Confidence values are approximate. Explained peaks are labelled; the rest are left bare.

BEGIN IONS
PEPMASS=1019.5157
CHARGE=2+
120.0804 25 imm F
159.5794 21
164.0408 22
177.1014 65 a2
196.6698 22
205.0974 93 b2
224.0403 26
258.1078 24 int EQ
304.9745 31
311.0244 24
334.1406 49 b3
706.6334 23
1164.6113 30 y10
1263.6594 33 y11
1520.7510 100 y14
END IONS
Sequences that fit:
1. GFEALGAEVTNEQGAIYLR, fairly high
PTMs: none; Precursor error: +0.1 ppm; Bond coverage: 5 of 18; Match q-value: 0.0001; Order not fixed by the main ion series: G1-F2, A4-L5, G6-E8, T10-R19

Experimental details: The sample was sourced from Bacillus subtilis subsp. subtilis str. 168. Conditions of this sample: strain: 168. Proteins were digested with trypsin. Instrument = Q Exactive.